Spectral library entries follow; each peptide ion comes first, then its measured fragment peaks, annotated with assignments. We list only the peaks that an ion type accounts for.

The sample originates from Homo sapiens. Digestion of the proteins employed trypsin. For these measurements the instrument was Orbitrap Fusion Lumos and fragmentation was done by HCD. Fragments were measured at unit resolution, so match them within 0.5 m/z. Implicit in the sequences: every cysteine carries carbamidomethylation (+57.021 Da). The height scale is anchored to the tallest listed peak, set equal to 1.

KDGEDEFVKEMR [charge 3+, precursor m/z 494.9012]
mz:120.0 int:0.25 (immonium F)
mz:273.2 int:0.24 (a3+ or b5++)
mz:306.2 int:0.31 (y2+)
mz:331.7 int:0.15 (y5++)
mz:435.2 int:0.32 (y3+)
mz:489.3 int:1.00 (prec-H2O+++)
mz:563.3 int:0.67 (y4+)
mz:564.3 int:0.16 (y4+ isotope)
mz:620.3 int:0.40 (y10++)
mz:662.4 int:0.45 (y5+)
mz:663.3 int:0.13 (y5+ isotope)
mz:674.3 int:0.28 (b6+)
mz:677.8 int:0.98 (y11++)
mz:809.5 int:0.14 (y6+)
mz:821.3 int:0.20 (b7+)
Estimated confidence: 0.99

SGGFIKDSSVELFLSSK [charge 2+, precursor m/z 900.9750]
mz:120.1 int:0.29 (immonium F)
mz:129.1 int:0.28 (y1-H2O+)
mz:321.3 int:1.00 (y3+)
mz:349.3 int:0.69 (b4+)
mz:434.4 int:0.58 (y4+)
mz:462.3 int:0.33 (b5+)
mz:554.3 int:0.42 (b11++)
mz:670.5 int:0.33 (y12++)
mz:705.5 int:0.28 (b7+)
mz:892.0 int:0.53 (prec-H2O++)
mz:1009.6 int:0.24 (y9+)
mz:1096.6 int:0.40 (y10+)
mz:1107.5 int:0.48 (b11+)
mz:1211.6 int:0.98 (y11+)
mz:1212.6 int:0.31 (y11+ isotope)
mz:1220.6 int:0.39 (b12+)
mz:1339.7 int:0.73 (y12+)
Estimated confidence: 0.99

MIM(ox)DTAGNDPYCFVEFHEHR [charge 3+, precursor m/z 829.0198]
mz:175.1 int:0.28 (y1+)
mz:217.2 int:0.97 (a2+)
mz:245.2 int:0.39 (b2+)
mz:312.2 int:0.26 (y2+)
mz:392.2 int:0.36 (b3+)
mz:441.3 int:0.22 (y3+)
mz:578.4 int:0.28 (y4+)
mz:725.4 int:0.31 (y5+)
mz:760.9 int:1.00 (y11++)
mz:807.5 int:0.22 (b14-H2O++)
mz:854.4 int:0.33 (y6+)
mz:903.9 int:0.60 (y14++)
mz:939.9 int:0.71 (y15++)
mz:953.5 int:0.23 (y7+)
mz:990.0 int:0.32 (y16++)
mz:1047.9 int:0.68 (y17++)
mz:1100.5 int:0.29 (y8+)
mz:1121.4 int:0.69 (y18++)
Estimated confidence: 0.98

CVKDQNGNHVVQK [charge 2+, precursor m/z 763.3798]
mz:129.1 int:0.30 (y1-H2O+)
mz:232.1 int:0.54 (a2+)
mz:257.1 int:0.25 (y2-H2O+)
mz:258.1 int:0.27 (y2-NH3+)
mz:260.1 int:0.44 (b2+)
mz:275.1 int:0.39 (y2+)
mz:374.2 int:0.77 (y3+)
mz:388.2 int:0.18 (b3+)
mz:473.3 int:0.25 (y4+)
mz:503.2 int:0.44 (b4+)
mz:527.3 int:0.40 (b9++)
mz:576.8 int:0.44 (b10++)
mz:610.4 int:0.22 (y5+)
mz:626.3 int:0.45 (b11++)
mz:633.8 int:0.77 (y11++)
mz:690.3 int:0.68 (b12++)
mz:745.3 int:0.24 (b6+)
mz:754.4 int:0.64 (prec-H2O++)
mz:755.3 int:1.00 (prec-NH3++)
mz:895.5 int:0.32 (y8+)
mz:1006.5 int:0.21 (y9-NH3+)
mz:1023.5 int:0.29 (y9+)
mz:1053.5 int:0.22 (b9+)
mz:1138.5 int:0.74 (y10+)
mz:1139.6 int:0.29 (y10+ isotope)
mz:1152.5 int:0.64 (b10+)
mz:1153.5 int:0.24 (b10+ isotope)
mz:1251.6 int:0.50 (b11+)
mz:1252.6 int:0.24 (b11+ isotope)
mz:1266.6 int:0.44 (y11+)
mz:1267.7 int:0.16 (y11+ isotope)
Estimated confidence: 0.99